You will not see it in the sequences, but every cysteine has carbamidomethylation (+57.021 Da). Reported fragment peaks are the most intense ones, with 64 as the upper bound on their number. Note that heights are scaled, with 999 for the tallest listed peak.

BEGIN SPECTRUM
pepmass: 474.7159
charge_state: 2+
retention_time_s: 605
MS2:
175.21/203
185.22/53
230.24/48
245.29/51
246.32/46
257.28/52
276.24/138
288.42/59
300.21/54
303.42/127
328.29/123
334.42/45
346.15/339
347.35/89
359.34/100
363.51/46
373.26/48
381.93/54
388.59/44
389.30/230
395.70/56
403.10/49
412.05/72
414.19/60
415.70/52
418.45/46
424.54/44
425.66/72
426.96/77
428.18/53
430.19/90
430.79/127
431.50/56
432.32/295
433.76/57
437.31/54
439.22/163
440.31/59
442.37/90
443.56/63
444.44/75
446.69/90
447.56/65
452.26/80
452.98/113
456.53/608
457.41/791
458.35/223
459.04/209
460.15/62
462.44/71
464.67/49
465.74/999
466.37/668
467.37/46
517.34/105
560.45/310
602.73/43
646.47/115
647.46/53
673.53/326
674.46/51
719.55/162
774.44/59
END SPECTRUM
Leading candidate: CDLQEQR [highly likely, 90%]
Mods: only the fixed ones
Chemical formula: C36H61N13O15S
Mass error: +4.4 ppm
Explained intensity: 34%
Cleavages seen: 5 of 6
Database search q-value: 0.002
Taxon: Homo sapiens
Identified fragments: y1 at 175.21, b2 at 276.24, y2 at 303.42, b3 at 389.30, y3 at 432.32, precursor-18^2 at 465.74, b4 at 517.34, y4 at 560.45, b5 at 646.47, b5 M+1 at 647.46, y5 at 673.53, y5 M+1 at 674.46, b6 at 774.44

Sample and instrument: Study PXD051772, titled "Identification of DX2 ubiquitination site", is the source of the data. Sample organism: Homo sapiens. Recorded for this sample: strain: HEK293T; material: cell lysate; genotype: strep-tagged DX2 expression; extract: Strep-Tactin pull-down of DX2. Peptides were produced with trypsin as the protease. Precursors were fragmented using CID; instrument: LTQ Orbitrap. Fragments were measured at unit resolution, so match them within 0.5 m/z.